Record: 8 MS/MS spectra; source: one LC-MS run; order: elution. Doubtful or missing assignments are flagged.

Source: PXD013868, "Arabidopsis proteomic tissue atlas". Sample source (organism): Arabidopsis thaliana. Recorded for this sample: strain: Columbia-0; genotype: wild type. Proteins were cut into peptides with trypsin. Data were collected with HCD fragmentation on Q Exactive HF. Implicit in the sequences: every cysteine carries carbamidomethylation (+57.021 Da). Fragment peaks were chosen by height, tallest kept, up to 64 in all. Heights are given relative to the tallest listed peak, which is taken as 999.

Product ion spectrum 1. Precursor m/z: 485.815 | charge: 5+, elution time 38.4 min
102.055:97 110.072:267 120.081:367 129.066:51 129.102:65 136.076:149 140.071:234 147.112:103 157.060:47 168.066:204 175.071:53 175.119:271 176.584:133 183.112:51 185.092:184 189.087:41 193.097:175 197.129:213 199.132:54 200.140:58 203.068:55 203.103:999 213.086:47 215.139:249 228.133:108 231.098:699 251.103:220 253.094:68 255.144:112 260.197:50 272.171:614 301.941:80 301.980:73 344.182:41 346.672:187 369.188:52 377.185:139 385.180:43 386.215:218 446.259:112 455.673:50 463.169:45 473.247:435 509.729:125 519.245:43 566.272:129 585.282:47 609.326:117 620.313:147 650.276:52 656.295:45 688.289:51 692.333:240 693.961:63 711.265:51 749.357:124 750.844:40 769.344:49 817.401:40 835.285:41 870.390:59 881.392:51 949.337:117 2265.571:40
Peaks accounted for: y1 +R at 175.119, y2 +P at 272.171, y3 +N at 386.215, y4 +S at 473.247, y5 +F at 620.313, y7 +NM(ox) at 881.392, y8++ +H at 509.729, y9++ +I at 566.272, y17+++ at 693.961, b2 +TE at 231.098, b3 +I at 344.182, y2-NH3 at 255.144, y3-NH3 at 369.188, b2-H2O at 213.086, a2 at 203.103, SD-CO internal at 175.071, IN-CO internal at 200.140, SD internal at 203.068, IN internal at 228.133, DH internal at 253.094, imm(E) at 102.055, imm(H) at 110.072, imm(F) at 120.081
Peptide call: TEINSDDHQHDIHNM(ox)FSNPR picked at isotope +2 (prob. 90%)
Molecular formula: C99H147N33O37S | Cleavages seen: 10 of 19 | Residues whose order the peaks leave open: T1-E2, N4-D11, N14-M15

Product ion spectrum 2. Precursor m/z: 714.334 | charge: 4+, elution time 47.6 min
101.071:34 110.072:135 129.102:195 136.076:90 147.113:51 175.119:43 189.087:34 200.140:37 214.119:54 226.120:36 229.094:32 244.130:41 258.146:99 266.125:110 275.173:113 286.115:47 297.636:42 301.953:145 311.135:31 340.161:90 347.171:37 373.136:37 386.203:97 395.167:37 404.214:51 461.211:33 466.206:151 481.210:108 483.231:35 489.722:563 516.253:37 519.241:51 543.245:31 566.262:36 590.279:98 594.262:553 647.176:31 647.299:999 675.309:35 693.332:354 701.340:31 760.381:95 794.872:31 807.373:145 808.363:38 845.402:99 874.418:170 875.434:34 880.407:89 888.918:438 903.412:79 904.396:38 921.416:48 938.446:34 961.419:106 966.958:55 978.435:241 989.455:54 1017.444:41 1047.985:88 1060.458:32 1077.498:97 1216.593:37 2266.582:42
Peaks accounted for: y1 +K at 147.113, y2 +Q at 275.173, y3 +E at 404.214, y4 +D at 519.241, y5 +A at 590.279, y6 +G at 647.299, y7 +I at 760.381, y8 +N at 874.418, y9 +D at 989.455, y11 +NL at 1216.593, y14++ +EDK at 794.872, y15++ +T at 845.402, y16++ +S at 888.918, y17++ +V at 938.446, y18++ +G at 966.958, b2 +HQ at 266.125, b3 +E at 395.167, b4 +A at 466.206, b5 +Q at 594.262, b5++ at 297.636, b6 +V at 693.332, b6++ at 347.171, b7 +N at 807.373, b8 +N at 921.416, b8++ at 461.211, b9 +G at 978.435, b9++ at 489.722, b10 +V at 1077.498, y1-H2O at 129.102, y2-NH3 at 258.146, y3-H2O at 386.203, y16-NH3++ at 880.407, b8-H2O at 903.412, b8-NH3 at 904.396, b9-NH3 at 961.419, b9-NH3++ at 481.210, ST internal at 189.087, VN internal at 214.119, NN internal at 229.094, DK internal at 244.130, NNG internal at 286.115, DEQ internal at 373.136, imm(Q) at 101.071, imm(H) at 110.072
Peptide call: HQEAQVNNGVSTEDKNLDNIGADEQK picked at isotope +1 (prob. 99%)
Molecular formula: C115H185N37O48 | Cleavages seen: 21 of 25 | Residues whose order the peaks leave open: H1-Q2, E13-K15, N16-L17

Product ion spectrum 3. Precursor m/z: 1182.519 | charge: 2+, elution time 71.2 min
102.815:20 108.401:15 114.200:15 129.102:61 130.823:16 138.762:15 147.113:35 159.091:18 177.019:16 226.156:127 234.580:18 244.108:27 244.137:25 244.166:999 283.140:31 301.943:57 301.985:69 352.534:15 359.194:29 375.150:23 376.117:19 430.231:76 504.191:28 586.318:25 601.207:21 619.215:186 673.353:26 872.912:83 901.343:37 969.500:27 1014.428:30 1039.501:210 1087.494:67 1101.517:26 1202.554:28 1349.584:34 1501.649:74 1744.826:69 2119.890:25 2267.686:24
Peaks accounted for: y1 +K at 147.113, y2 +P at 244.166, y3 +D at 359.194, y4 +A at 430.231, y6 +GV at 586.318, y7 +S at 673.353, y12 at 1101.517, y13 +T at 1202.554, y14 +M(ox) at 1349.584, y18 at 1744.826, y18++ at 872.912, b2 +WG at 244.108, b3 +M at 375.150, b4 +E at 504.191, b5 +D at 619.215, b8 +PGQ at 901.343, b9 +L at 1014.428, b21 at 2119.890, y1-H2O at 129.102, y2-H2O at 226.156, b5-H2O at 601.207, PGQ internal at 283.140, MED internal at 376.117, imm(W) at 159.091
Peptide call: WGMEDPGQLM(ox)TGEGNASGVADPK picked at isotope +1 (prob. 99%)
Molecular formula: C98H151N27O37S2 | Cleavages seen: 14 of 22 | Residues whose order the peaks leave open: W1-G2, P6-Q8, G12-A16, G18-V19

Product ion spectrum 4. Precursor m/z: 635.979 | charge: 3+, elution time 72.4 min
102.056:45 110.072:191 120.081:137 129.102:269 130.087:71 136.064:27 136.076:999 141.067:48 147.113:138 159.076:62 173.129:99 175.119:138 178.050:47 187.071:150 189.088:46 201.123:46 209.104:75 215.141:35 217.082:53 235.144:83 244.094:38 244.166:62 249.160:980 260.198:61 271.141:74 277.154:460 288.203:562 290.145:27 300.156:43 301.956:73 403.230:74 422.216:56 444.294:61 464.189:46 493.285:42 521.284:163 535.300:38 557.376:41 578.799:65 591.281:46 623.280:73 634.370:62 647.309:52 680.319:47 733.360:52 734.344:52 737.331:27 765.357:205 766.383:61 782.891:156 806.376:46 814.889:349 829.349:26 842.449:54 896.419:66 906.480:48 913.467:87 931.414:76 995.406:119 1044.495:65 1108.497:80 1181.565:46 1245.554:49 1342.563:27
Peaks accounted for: y1 +R at 175.119, y2 +L at 288.203, y3 +D at 403.230, y8 at 995.406, y9 +I at 1108.497, y10 +H at 1245.554, y10++ at 623.280, y13++ +GNL at 765.357, y14++ +V at 814.889, y15++ +Y at 896.419, b2 +LY at 277.154, y8-CH4SO at 931.414, y9-CH4SO at 1044.495, y10-CH4SO++ at 591.281, y13-CH4SO++ at 733.360, y14-CH4SO++ at 782.891, y14-NH3++ at 806.376, a2 at 249.160, SE-CO internal at 189.088, SE internal at 217.082, VGN internal at 271.141, GNLH internal at 422.216, imm(E) at 102.056, imm(H) at 110.072, imm(Y) at 136.076
Peptide call: LYVGNLHINM(ox)SEDDLR picked at isotope +1 (prob. 99%)
Molecular formula: C81H129N23O28S | Cleavages seen: 9 of 15 | Residues whose order the peaks leave open: G4-L6, N9-D13

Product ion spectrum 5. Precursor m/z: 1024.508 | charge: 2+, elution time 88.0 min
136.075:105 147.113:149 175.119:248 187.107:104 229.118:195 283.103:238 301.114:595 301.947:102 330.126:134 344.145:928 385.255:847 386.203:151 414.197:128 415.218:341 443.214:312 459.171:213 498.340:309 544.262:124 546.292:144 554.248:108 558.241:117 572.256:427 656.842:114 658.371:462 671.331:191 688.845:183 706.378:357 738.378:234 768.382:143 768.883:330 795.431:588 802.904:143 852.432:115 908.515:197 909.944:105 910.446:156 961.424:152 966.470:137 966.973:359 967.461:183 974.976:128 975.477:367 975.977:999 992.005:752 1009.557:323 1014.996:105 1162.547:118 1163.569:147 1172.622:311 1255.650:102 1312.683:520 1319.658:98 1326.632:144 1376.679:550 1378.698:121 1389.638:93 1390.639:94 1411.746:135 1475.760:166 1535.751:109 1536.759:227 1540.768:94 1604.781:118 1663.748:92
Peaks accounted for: y1 +R at 175.119, y3 +PL at 385.255, y4 +L at 498.340, y5 +C at 658.371, y6 +H at 795.431, y7 +L at 908.515, y8 +T at 1009.557, y9 +Y at 1172.622, y10 +M(ox) at 1319.658, y11 +G at 1376.679, y11++ at 688.845, y12 +V at 1475.760, y12++ at 738.378, y13 +E at 1604.781, y13++ at 802.904, y14++ +V at 852.432, y15++ +D at 909.944, y16++ +D at 967.461, b2 +LD at 229.118, b3 +D at 344.145, b4 +V at 443.214, b5 +E at 572.256, b6 +V at 671.331, b12 at 1389.638, y11-CH4SO at 1312.683, y11-CH4SO++ at 656.842, y12-CH4SO at 1411.746, y12-CH4SO++ at 706.378, b5-H2O at 554.248, a4 at 415.218, a5 at 544.262, precursor-CH4SO++ at 992.005, precursor-H2O++ at 1014.996, DDVE internal at 459.171, imm(Y) at 136.075, y15++ isotope at 910.446, b12 isotope at 1390.639
Peptide call: LDDVEVGM(ox)YTLHCLPLR picked at isotope +1 (prob. 99%)
Molecular formula: C89H143N23O28S2 | Cleavages seen: 15 of 16 | Residues whose order the peaks leave open: P15-L16

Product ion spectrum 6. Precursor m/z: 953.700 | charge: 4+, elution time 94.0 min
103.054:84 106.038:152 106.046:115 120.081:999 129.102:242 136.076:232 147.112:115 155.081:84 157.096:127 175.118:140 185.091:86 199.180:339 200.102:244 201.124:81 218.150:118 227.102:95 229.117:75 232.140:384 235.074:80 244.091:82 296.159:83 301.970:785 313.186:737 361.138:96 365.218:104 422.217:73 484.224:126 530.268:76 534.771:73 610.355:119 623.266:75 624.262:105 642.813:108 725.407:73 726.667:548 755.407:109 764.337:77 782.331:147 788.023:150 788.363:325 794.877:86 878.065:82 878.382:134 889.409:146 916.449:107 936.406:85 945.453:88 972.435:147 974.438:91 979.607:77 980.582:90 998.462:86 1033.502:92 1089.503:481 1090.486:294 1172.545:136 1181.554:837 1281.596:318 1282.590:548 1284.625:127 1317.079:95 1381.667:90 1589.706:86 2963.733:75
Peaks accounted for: y1 +R at 175.118, y2 +G at 232.140, y4 +HD at 484.224, y9 at 998.462, y14++ at 794.877, y20++ at 1089.503, y20+++ at 726.667, y22+++ +PS at 788.023, b2 +QA at 200.102, b3 +L at 313.186, b6 +PSI at 610.355, y22-H2O++ at 1172.545, b3-NH3 at 296.159, PG internal at 155.081, PS-CO internal at 157.096, PS internal at 185.091, SI internal at 201.124, PE internal at 227.102, LD internal at 229.117, M(ox)S internal at 235.074, imm(F) at 120.081, imm(Y) at 136.076, y22+++ isotope at 788.363
Peptide call: QALPSIEM(ox)SLDTFPSPGGYNTPEQVHLTQGDHDGR picked at isotope +1 (prob. 90%)
Molecular formula: C163H248N46O58S | Cleavages seen: 10 of 34 | Source protein: Purple acid phosphatase 6 (PAP6, Q9C510) | Location: 29-63 | Residues whose order the peaks leave open: Q1-A2, P4-I6, E7-F13, P14-S15, P16-T21, P22-H26, L27-D31, H32-D33

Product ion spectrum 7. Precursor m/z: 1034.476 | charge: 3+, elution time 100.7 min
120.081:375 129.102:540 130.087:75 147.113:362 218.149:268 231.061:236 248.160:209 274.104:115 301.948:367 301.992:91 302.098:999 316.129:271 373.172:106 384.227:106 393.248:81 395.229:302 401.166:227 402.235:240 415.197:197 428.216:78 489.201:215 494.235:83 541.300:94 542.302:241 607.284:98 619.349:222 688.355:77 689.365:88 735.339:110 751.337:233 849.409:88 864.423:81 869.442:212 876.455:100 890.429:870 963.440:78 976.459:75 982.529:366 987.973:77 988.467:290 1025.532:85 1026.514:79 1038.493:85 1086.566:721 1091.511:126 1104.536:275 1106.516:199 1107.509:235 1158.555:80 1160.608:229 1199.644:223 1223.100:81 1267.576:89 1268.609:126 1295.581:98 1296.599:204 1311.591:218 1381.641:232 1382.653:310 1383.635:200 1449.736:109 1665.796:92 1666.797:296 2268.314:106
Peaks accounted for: y1 +K at 147.113, y2 +A at 218.149, y4 +EM(ox) at 494.235, y6 +QE at 751.337, y7 +I at 864.423, y9 +DQ at 1107.509, y11 +GF at 1311.591, b4 at 402.235, b8 at 890.429, b12 at 1296.599, y1-H2O at 129.102, y1-NH3 at 130.087, b4-H2O at 384.227, b18-H2O++ at 988.467, b23-NH3++ at 1295.581, PEFD internal at 489.201, imm(F) at 120.081
Peptide call: KATTPEFDPPPDFTNMGFDQIQEEM(ox)AK picked at isotope +1 (prob. 80%); alternatively KATTPEFDPPPDFTNM(ox)GFDQIQEEMAK picked at isotope +1 (prob. 5%)
The peaks do not settle the modification site.
Source protein: At2g46000 (At2g46000, O82812) | Location: 60-86

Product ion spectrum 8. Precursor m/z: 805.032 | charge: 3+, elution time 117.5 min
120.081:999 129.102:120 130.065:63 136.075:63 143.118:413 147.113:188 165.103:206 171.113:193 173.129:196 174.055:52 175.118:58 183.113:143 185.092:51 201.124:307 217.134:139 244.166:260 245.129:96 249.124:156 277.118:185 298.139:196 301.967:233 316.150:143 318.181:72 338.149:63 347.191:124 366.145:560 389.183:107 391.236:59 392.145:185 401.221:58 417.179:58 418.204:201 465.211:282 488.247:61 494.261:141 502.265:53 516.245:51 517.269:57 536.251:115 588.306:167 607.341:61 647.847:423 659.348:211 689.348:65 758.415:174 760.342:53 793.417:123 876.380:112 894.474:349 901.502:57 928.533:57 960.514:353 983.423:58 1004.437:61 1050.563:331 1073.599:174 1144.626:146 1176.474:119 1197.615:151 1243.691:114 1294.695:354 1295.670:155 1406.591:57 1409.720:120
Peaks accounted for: y1 +K at 147.113, y9 at 1004.437, y11 +GD at 1176.474, y13 +MV at 1406.591, y14++ +I at 760.342, y16++ +TM at 876.380, y18++ +DV at 983.423, b2 +GI at 171.113, b3 +F at 318.181, y1-H2O at 129.102, a2 at 143.118, DVT-H2O internal at 298.139, DVT internal at 316.150, MVGT internal at 389.183, FED internal at 392.145, IMVG internal at 401.221, imm(F) at 120.081
Peptide call: GIFEDVTMIMVGDHGMVGTCDK picked at isotope +1 (prob. 90%)
Molecular formula: C101H162N26O34S4 | Cleavages seen: 9 of 21 | Residues whose order the peaks leave open: G1-I2, D5-V6, T7-M8, M10-V11, G12-D13, H14-D21